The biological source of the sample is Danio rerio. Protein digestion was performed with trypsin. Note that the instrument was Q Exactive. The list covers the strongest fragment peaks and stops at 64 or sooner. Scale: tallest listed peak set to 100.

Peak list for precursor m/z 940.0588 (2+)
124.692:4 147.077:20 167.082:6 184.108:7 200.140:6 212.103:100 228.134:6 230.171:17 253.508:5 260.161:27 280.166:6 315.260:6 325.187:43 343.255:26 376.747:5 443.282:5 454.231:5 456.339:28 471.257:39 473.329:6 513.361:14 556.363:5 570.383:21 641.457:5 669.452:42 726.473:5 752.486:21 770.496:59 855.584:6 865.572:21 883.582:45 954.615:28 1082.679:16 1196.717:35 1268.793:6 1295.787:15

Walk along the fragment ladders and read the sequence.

The precursor at m/z 940.0588 with charge 2+ has a neutral mass of 1878.103 Da.

From a start of water plus a proton (19.018), the y ions read from the C-terminal end:
y1 147.077: +128.059 = Q
y2 260.161: +113.084 = L/I
y4 471.257: +211.096 = a mass that would fit N + P
MH+ exceeds the last y ion by 1407.85, corresponding to unidentified residues

Series: b; read from: N-terminus; start: a proton (1.007):
b1 343.255: +342.248 = L/I with the terminal +229.16
b2 456.339: +113.084 = L/I
b3 513.361: +57.022 = G
b4 570.383: +57.022 = G
b5 669.452: +99.069 = V
b6 770.496: +101.044 = T
b7 883.582: +113.086 = L/I
b8 954.615: +71.033 = A
b9 1082.679: +128.064 = Q
b? 1196.717: +114.038 = a mass that would fit N, or G + G
b? 1295.787: +99.070 = V

Joining the ladders at b 1295.787 and y 471.257: 113.07 = L/I

Sequence with mass gaps: [TMT6plex]-LLGGVTLAQ(114.038 Da)VL(211.096 Da)LQ. L = Leu or Ile.

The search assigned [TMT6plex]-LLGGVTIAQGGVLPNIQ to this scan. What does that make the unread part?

The gap of 114.038 is GG, calculated 114.043.
The gap of 211.096 is PN, calculated 211.096.
Whole peptide: calculated 1878.114 Da, measured 1878.103.

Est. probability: 0.99
Peak annotations: 147.077 y1, 184.108 internal PN-28, 200.140 internal NI-28, 212.103 internal PN, 228.134 internal NI, 230.171 cleaved tag, 260.161 y2, 315.260 a1, 325.187 internal LPN, 343.255 b1, 454.231 y4-17, 456.339 b2, 471.257 y4, 513.361 b3, 570.383 b4, 641.457 a5, 669.452 b5, 752.486 b6-18, 770.496 b6, 855.584 a7, 865.572 b7-18, 883.582 b7, 954.615 b8, 1082.679 b9, 1196.717 b11, 1295.787 b12